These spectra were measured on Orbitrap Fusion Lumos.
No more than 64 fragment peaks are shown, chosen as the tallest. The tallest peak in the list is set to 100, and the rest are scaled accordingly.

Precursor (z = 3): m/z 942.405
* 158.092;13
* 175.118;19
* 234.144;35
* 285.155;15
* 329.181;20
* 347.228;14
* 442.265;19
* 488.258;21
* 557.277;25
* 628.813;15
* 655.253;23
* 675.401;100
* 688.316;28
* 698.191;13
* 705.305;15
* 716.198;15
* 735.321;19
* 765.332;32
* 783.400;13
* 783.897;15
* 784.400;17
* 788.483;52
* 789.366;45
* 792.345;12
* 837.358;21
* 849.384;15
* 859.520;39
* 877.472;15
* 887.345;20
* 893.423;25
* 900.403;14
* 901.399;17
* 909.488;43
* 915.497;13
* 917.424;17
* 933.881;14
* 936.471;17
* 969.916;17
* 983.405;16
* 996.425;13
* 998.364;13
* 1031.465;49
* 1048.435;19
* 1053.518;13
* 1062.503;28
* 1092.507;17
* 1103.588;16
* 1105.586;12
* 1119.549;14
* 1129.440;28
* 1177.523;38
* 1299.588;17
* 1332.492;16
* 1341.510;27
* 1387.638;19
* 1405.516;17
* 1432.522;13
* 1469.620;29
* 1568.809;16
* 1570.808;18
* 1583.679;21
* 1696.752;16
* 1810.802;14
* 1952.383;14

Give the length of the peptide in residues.
The peptide is 24 residues long.

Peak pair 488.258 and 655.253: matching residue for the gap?
The interval measures 166.995 and matches serine (S) with phosphorylation, residue mass 166.998.

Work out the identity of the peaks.
175.118 y1 +R | 488.258 y4 +QAN | 655.253 y5 +S(ph) | 887.345 y7 +TM | 1129.440 y9 +NQ | 765.332 b7 | 1062.503 b10 +PSL | 1177.523 b11 +D | 1469.620 b13 +YE | 735.321 b13^2+ | 1583.679 b14 +N | 792.345 b14^2+ | 1696.752 b15 +L | 1810.802 b16 +N | 969.916 b17^2+ +Q | 158.092 y1-NH3 | 557.277 y5-H3PO4 | 688.316 y6-H3PO4 | 789.366 y7-H3PO4 | 917.424 y8-H3PO4 | 998.364 y8-NH3 | 1031.465 y9-H3PO4 | 1387.638 y12-H3PO4 | 705.305 internal-PSLDYE

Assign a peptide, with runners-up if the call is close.
MSADFGRPSLDYENLNQTMS(ph)QANR
Match probability: 0.99

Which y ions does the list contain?
y1, y4, y5, y7 and y9.